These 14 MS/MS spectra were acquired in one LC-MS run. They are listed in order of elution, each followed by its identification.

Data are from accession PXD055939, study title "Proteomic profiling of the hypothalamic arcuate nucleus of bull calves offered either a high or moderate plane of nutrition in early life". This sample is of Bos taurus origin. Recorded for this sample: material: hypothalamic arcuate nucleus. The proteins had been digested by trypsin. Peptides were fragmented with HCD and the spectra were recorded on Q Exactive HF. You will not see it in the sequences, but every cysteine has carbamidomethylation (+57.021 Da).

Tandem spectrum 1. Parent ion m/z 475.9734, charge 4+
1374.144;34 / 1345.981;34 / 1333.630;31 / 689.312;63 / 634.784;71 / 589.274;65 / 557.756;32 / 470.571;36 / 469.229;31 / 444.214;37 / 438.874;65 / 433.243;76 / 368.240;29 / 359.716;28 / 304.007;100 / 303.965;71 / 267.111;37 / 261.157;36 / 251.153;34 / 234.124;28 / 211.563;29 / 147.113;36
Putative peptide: HEVAKPEM(ox)SENAETANK (fairly confident, 90%)
Formula: C77H125N23O31S; Bond coverage: 5 of 16
Fragment ions: y4+ at 433.243, b11++ at 634.784, b2+ at 267.111, y1+ at 147.113, y2+ at 261.157

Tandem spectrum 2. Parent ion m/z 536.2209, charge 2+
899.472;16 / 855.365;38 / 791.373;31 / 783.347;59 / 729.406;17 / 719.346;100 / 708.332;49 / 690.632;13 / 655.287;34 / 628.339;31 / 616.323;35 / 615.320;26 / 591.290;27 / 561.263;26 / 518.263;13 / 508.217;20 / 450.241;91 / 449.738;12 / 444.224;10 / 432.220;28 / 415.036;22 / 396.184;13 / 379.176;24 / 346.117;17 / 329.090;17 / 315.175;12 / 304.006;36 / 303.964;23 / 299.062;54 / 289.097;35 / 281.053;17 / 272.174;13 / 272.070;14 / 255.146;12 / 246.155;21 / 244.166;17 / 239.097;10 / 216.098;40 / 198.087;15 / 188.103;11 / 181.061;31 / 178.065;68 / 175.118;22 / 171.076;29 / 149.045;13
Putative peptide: CQGAFEGM(ox)R (confident, 99%)
Formula: C42H66N14O15S2; Bond coverage: 6 of 8
Fragment ions: y7-CH4SO+ at 719.346, y7+ at 783.347, b2+ at 289.097, y5+ at 655.287, y5-CH4SO+ at 591.290, y3+ at 379.176, y1+ at 175.118, y4+ at 508.217, b3-NH3+ at 329.090, b3+ at 346.117, b2-NH3+ at 272.070, y3-CH4SO+ at 315.175
Likely co-fragmented peptide: SQM(ox)FEGEAR/2 at m/z 535.73, with b2+ at 216.098, y2+ at 246.155, y4+ at 432.220, y5+ at 561.263, y6+ at 708.332, y7+ at 855.365

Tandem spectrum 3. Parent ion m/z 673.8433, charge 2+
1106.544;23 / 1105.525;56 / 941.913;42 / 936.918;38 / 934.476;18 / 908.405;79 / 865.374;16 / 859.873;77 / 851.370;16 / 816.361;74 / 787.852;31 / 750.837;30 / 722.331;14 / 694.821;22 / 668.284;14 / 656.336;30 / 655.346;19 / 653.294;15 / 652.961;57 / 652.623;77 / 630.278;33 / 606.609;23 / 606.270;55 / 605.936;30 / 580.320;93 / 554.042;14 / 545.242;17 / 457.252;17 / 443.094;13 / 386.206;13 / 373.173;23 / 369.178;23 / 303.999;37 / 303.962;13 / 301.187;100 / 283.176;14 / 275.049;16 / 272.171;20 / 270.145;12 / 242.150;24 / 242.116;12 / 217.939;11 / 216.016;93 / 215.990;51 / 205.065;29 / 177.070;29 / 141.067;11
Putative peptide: LQGGGPQEPPNPR (fairly confident, 90%)
Formula: C57H91N19O19; Bond coverage: 4 of 12
Fragment ions: y5+ at 580.320, b2+ at 242.150, y2+ at 272.171, y8+ at 934.476

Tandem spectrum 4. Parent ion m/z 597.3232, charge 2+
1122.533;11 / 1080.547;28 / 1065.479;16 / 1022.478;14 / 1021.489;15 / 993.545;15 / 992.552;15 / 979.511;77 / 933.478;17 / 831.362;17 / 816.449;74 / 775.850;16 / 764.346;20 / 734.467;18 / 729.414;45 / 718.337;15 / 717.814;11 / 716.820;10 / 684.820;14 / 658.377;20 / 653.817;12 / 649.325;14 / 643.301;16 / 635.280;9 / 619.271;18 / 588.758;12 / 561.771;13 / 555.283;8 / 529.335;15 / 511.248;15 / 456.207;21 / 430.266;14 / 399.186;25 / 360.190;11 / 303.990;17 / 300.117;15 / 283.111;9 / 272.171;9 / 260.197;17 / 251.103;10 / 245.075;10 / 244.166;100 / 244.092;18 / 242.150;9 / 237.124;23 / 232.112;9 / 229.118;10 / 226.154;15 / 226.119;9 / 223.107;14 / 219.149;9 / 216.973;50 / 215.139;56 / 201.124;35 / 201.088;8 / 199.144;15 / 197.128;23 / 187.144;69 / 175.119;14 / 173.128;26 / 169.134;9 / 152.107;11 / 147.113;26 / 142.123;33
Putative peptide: LTYSAEVSVPK (confident, 99%)
Formula: C54H88N12O18; Bond coverage: 8 of 10
Fragment ions: y2+ at 244.166, y9+ at 979.511, y8+ at 816.449, a2+ at 187.144, b2+ at 215.139, y7+ at 729.414, int(EV-CO) at 201.124, y1+ at 147.113, b2-H2O+ at 197.128, y6+ at 658.377, y2-H2O+ at 226.154, y5+ at 529.335, int(YS-CO) at 223.107, y4+ at 430.266, b3-H2O+ at 360.190, int(YS) at 251.103, int(EV) at 229.118, int(AE) at 201.088
Likely co-fragmented peptide: GADIM(ox)YTGTVDCWRK/3 at m/z 596.94, with b3+ at 244.092, y4+ at 649.325, y5+ at 764.346, y8+ at 1021.489, y9+ at 1122.533

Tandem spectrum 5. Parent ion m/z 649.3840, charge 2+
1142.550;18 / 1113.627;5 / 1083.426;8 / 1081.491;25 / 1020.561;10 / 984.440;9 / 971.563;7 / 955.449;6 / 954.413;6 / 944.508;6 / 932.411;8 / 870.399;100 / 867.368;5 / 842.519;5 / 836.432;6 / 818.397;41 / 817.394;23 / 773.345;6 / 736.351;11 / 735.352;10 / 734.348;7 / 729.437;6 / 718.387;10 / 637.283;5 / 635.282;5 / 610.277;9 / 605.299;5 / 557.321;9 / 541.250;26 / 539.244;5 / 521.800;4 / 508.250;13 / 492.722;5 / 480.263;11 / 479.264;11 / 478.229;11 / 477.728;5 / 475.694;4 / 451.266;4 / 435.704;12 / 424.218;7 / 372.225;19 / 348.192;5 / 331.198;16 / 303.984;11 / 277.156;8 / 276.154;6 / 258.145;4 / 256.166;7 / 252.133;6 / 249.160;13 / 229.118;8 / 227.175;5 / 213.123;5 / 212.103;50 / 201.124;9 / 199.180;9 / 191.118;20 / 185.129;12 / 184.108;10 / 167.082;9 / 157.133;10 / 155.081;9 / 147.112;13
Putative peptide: ALAAELNQLRAK (fairly confident, 90%)
Formula: C56H100N18O17; Bond coverage: 6 of 11
Fragment ions: y1+ at 147.112, b2+ at 185.129, a2+ at 157.133, y10++ at 557.321, y2-NH3+ at 201.124, y8+ at 971.563, b3+ at 256.166, y6+ at 729.437, y7+ at 842.519, y10+ at 1113.627, y9++ at 521.800
Likely co-fragmented peptide: AFPNPYADYNK/2 at m/z 650.30, with y3+ at 424.218, y4+ at 539.244, y5+ at 610.277, y6+ at 773.345, y7+ at 870.399, y8+ at 984.440, y9+ at 1081.491

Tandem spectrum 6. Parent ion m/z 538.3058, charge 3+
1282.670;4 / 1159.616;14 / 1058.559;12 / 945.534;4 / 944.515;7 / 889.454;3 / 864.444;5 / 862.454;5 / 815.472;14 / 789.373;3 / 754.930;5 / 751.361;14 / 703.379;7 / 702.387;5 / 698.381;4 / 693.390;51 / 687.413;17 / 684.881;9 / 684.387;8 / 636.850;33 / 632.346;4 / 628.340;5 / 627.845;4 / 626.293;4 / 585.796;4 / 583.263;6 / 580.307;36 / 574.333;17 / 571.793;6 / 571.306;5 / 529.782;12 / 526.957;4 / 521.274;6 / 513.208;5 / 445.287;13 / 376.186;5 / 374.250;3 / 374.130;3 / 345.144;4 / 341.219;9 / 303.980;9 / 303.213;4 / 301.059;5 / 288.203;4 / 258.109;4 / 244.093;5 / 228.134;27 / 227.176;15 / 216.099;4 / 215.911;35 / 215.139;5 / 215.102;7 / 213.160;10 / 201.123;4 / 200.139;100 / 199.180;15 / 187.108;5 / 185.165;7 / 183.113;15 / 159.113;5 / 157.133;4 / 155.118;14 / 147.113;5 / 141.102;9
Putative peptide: NILLTNEQLEAARK (confident, 99%)
Formula: C69H121N21O23; Bond coverage: 12 of 13
Fragment ions: a2+ at 200.139, y12++ at 693.390, y10++ at 580.307, y11++ at 636.850, b2+ at 228.134, y5+ at 574.333, y6+ at 687.413, int(IL-CO) at 199.180, int(IL) at 227.176, y10+ at 1159.616, y7+ at 815.472, y4+ at 445.287, y9++ at 529.782, y9+ at 1058.559, y12-NH3++ at 684.881, b3+ at 341.219, y12-H2O++ at 684.387, y8+ at 944.515, y10-NH3++ at 571.793, y9-NH3++ at 521.274, y11-NH3++ at 628.340, int(LT) at 215.139, y10-H2O++ at 571.306, int(NE) at 244.093, y1+ at 147.113, y2+ at 303.213, int(EQ) at 258.109, y11-H2O++ at 627.845, int(TN) at 216.099, y3+ at 374.250

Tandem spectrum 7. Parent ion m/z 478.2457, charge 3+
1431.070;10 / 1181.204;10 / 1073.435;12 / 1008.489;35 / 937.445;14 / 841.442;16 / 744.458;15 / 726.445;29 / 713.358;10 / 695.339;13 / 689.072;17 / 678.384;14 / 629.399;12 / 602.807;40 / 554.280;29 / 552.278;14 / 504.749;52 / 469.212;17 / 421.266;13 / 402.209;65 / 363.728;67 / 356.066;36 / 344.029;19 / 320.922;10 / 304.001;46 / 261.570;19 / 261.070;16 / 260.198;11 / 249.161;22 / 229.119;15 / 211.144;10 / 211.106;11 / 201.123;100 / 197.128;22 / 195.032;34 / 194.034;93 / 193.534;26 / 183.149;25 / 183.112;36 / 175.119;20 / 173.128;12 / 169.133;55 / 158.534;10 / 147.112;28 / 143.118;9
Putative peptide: EVPVAGEDRWFK (fairly confident, 90%)
Formula: C66H97N17O19; Bond coverage: 5 of 11
Fragment ions: a2+ at 201.123, y10+++ at 402.209, y8++ at 504.749, y10++ at 602.807, y8+ at 1008.489, y9++ at 554.280, y1+ at 147.112, b2+ at 229.119, y7+ at 937.445, b2-H2O+ at 211.106

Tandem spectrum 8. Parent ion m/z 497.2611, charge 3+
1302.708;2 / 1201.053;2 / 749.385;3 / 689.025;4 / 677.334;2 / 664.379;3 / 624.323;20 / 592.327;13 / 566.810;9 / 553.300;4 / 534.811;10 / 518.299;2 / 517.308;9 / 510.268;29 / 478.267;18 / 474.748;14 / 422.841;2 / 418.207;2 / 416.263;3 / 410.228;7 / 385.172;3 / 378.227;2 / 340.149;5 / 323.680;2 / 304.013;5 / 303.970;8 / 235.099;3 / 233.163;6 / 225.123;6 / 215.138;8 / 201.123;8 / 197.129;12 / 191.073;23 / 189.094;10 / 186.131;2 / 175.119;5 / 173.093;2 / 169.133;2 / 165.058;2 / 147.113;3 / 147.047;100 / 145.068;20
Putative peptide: ELDLAEDRIM(ox)IR (confident, 99%)
Formula: C62H108N18O22S; Bond coverage: 6 of 11
Fragment ions: y8++ at 510.268, y10++ at 624.323, y8-CH4SO++ at 478.267, y7++ at 474.748, y10-CH4SO++ at 592.327, y9-CH4SO++ at 534.811, y9++ at 566.810, a2+ at 215.138, y6++ at 410.228, b2-H2O+ at 225.123, b3-H2O+ at 340.149, y1+ at 175.119, y6-CH4SO++ at 378.227, y3-NH3+ at 418.207

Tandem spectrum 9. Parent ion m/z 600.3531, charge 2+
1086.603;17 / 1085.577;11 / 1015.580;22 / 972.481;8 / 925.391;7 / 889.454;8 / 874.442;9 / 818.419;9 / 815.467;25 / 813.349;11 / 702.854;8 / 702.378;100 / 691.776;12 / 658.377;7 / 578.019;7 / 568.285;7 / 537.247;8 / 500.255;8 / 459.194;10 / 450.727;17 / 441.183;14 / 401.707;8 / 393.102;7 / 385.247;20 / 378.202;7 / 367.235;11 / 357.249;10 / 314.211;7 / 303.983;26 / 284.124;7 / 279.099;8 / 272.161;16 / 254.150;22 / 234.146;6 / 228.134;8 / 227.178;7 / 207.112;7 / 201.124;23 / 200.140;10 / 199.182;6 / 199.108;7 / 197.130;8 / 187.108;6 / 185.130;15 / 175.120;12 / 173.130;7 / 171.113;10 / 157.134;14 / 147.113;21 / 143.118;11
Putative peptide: IASLLPINSGSK (confident, 99%)
Formula: C53H94N14O17; Bond coverage: 7 of 11
Fragment ions: y7+ at 702.378, y8+ at 815.467, int(SL) at 201.124, y10+ at 1015.580, b3-H2O+ at 254.150, y1+ at 147.113, b4+ at 385.247, b3+ at 272.161, b2+ at 185.130, a2+ at 157.134, b4-H2O+ at 367.235, int(IN-CO) at 200.140, a4+ at 357.249, int(IN) at 228.134, int(SLL) at 314.211, int(SL-CO) at 173.130, y4+ at 378.202, int(LL) at 227.178, y2+ at 234.146, int(LL-CO) at 199.182

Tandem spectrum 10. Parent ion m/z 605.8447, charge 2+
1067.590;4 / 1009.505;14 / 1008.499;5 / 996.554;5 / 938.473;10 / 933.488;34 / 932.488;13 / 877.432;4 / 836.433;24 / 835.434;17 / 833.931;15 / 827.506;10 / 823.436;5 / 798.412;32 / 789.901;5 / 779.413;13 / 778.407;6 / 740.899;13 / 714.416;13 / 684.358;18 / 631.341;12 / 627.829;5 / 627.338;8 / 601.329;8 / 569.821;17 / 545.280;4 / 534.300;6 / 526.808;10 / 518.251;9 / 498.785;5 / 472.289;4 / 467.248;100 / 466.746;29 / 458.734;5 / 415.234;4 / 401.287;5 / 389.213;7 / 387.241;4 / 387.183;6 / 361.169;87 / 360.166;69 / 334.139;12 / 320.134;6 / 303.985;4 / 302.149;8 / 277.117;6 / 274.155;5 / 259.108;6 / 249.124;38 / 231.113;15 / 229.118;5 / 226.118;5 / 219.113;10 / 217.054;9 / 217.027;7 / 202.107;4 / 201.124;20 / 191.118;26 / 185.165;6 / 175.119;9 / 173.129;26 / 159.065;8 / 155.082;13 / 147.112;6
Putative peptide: TGPQLLELSPR (fairly confident, 90%)
Formula: C53H91N15O17; Bond coverage: 6 of 10
Fragment ions: y6+ at 714.416, y7+ at 827.506, y9++ at 526.808, y1+ at 175.119, y5+ at 601.329, y4+ at 472.289
Likely co-fragmented peptide: EFPGFLENQK/2 at m/z 604.80, with y1+ at 147.112, b2+ at 277.117, y3+ at 389.213, y5+ at 631.341, y6+ at 778.407, y7+ at 835.434, y8+ at 932.488

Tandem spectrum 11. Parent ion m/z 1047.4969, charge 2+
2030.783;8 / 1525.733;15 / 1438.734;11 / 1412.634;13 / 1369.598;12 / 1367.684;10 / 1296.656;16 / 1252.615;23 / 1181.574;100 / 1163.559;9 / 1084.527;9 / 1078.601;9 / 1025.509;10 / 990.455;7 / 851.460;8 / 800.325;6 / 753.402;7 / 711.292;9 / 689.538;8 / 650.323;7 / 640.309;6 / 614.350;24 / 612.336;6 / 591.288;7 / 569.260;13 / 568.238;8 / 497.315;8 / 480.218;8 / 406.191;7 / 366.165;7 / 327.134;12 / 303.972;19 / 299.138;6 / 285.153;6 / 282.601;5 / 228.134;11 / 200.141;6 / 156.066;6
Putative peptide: YYLELCAPPGNSDPEQLK (fairly confident, 90%)
Formula: C93H140N22O31S; Bond coverage: 7 of 17
Fragment ions: y11+ at 1181.574, y5+ at 614.350, y12+ at 1252.615, y14+ at 1525.733, b4+ at 569.260, y13+ at 1412.634, b2+ at 327.134, y11-H2O+ at 1163.559, y10+ at 1084.527, int(PPGNSD) at 568.238, y11++ at 591.288, a2+ at 299.138

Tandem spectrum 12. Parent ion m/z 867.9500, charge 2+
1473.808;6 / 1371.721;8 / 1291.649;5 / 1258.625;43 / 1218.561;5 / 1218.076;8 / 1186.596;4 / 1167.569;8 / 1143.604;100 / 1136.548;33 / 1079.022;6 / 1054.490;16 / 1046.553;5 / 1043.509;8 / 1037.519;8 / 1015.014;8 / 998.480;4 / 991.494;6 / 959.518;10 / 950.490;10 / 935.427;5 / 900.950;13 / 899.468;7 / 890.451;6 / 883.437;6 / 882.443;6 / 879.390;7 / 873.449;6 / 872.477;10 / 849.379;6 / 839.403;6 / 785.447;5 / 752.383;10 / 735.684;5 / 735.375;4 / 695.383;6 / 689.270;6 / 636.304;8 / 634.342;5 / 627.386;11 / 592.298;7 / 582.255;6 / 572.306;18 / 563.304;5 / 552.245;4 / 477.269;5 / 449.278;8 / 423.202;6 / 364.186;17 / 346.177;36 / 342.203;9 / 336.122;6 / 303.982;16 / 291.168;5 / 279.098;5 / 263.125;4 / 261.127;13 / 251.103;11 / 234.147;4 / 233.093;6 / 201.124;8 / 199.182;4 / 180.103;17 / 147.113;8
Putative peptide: YSLIDPSSSSAPELLR (confident, 99%)
Formula: C76H123N19O27; Bond coverage: 9 of 15
Fragment ions: y11+ at 1143.604, y12+ at 1258.625, b3-H2O+ at 346.177, y11++ at 572.306, b3+ at 364.186, y5+ at 627.386, b2+ at 251.103, y8+ at 872.477, y9+ at 959.518, int(LID) at 342.203, int(SL) at 201.124, a4+ at 449.278, y13+ at 1371.721, b5+ at 592.298, b2-H2O+ at 233.093, y10+ at 1046.553, b4+ at 477.269, y7+ at 785.447, y11-H2O++ at 563.304

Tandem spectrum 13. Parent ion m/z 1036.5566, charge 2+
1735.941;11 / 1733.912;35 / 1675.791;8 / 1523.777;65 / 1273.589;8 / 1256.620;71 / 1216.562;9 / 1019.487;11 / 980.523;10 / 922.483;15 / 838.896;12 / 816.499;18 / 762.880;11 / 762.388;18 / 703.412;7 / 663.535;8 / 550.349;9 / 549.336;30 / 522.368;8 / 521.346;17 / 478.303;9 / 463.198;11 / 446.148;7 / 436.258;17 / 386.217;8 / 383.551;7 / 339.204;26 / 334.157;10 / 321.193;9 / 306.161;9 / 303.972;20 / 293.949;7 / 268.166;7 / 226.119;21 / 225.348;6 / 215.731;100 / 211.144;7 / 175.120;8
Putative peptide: LPQPLPAVPEELTEATPNR (fairly confident, 90%)
Formula: C92H150N24O30; Bond coverage: 7 of 18
Fragment ions: y11+ at 1256.620, y14+ at 1523.777, y16+ at 1733.912, b5+ at 549.336, b3+ at 339.204, int(PQ) at 226.119, y14++ at 762.388, b8+ at 816.499, b4+ at 436.258, a5+ at 521.346, y17-H2O++ at 922.483, b3-H2O+ at 321.193, int(PLPAV) at 478.303, y1+ at 175.120, y3+ at 386.217, b2+ at 211.144, int(PAV) at 268.166

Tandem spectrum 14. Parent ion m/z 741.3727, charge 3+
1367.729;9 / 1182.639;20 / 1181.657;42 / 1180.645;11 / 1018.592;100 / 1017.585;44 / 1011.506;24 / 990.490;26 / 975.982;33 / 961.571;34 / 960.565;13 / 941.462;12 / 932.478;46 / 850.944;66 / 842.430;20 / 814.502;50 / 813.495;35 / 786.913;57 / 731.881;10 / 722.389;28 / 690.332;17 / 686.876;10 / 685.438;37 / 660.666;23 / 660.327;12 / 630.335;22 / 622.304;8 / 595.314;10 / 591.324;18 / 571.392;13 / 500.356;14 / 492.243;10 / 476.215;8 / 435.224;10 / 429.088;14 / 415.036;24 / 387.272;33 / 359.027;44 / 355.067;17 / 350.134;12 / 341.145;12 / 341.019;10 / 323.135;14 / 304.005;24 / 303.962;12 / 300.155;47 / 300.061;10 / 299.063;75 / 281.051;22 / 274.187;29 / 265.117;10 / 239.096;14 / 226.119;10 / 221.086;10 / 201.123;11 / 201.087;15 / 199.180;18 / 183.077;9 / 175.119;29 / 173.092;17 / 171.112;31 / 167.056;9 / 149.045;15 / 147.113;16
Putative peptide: EAASYQEALARLEEEGQSLK (fairly confident, 90%)
Formula: C94H152N26O36; Bond coverage: 9 of 19
Fragment ions: y15++ at 850.944, y14++ at 786.913, y16++ at 932.478, y17++ at 975.982, y13++ at 722.389, y18++ at 1011.506, y11++ at 630.335, y15-NH3++ at 842.430, a2+ at 173.092, y1+ at 147.113, b2+ at 201.087, b4-H2O+ at 341.145, y12++ at 686.876, b2-H2O+ at 183.077
Likely co-fragmented peptide: LGEYGFQNALIVR/2 at m/z 740.40, with b2+ at 171.112, y1+ at 175.119, y2+ at 274.187, b3+ at 300.155, y3+ at 387.272, y4+ at 500.356, y5+ at 571.392, y6+ at 685.438, y7+ at 813.495, y8+ at 960.565, y9+ at 1017.585, y10+ at 1180.645